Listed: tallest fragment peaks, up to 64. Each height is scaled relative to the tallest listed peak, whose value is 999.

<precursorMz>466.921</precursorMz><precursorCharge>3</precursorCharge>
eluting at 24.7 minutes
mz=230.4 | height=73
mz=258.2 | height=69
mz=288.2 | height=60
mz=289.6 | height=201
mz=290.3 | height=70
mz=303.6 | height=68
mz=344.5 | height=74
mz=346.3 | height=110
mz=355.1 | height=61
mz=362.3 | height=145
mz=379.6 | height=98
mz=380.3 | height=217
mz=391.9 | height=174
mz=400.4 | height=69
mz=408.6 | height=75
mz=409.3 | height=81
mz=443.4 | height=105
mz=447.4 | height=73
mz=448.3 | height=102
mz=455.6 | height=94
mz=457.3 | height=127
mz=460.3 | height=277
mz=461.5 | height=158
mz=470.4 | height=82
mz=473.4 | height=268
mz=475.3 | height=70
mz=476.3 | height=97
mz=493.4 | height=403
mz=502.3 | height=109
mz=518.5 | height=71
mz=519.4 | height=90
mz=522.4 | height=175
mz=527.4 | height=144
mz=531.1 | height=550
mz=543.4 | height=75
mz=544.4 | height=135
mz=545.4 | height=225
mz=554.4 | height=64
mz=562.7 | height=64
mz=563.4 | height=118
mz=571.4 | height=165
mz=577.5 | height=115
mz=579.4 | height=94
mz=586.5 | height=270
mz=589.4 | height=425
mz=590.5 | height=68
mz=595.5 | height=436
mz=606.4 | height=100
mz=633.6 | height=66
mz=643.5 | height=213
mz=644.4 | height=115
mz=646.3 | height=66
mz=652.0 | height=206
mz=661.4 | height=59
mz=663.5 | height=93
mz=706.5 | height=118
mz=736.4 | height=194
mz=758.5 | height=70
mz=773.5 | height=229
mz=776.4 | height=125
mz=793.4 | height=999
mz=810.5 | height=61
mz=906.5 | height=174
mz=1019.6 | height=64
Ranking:
1) NKHLLGFENAQK | 99%
Elemental formula: C62H99N19O18; Bond coverage: 7 of 11; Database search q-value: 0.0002; Precursor neutral mass: 1397.741 Da
Marked peaks: [(793.4, "y(7)"), (589.4, "y(5)"), (493.4, "b(4)"), (460.3, "y(4)"), (380.3, "b(3)"), (736.4, "y(6)"), (906.5, "y(8)"), (362.3, "b(3)-18"), (527.4, "b(9)^2"), (776.4, "y(7)-17"), (346.3, "y(3)"), (606.4, "b(5)"), (476.3, "b(4)-17"), (663.5, "b(6)"), (470.4, "b(8)^2"), (518.5, "b(9)-18^2"), (475.3, "b(4)-18"), (258.2, "y(2)-17"), (590.5, "y(5) iso1"), (1019.6, "y(9)"), (810.5, "b(7)")]

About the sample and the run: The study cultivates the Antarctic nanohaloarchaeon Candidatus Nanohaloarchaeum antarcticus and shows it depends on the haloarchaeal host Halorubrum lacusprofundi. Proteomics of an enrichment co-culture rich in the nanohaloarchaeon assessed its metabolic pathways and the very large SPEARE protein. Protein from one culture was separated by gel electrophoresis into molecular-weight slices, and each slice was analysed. Conditions of this sample: run type: fraction series; organism: Candidatus Nanohaloarchaeum antarcticus with Halorubrum lacusprofundi (enrichment co-culture); material: cells (whole cell protein extract); extract: SDS-PAGE gel slice, in-gel trypsin digest; fraction: gel slice 52-95 kDa. The protease used was trypsin. The mass spectrometer used for acquisition was Orbitrap Fusion Lumos. MS2 resolution: low (0.5 m/z tolerance).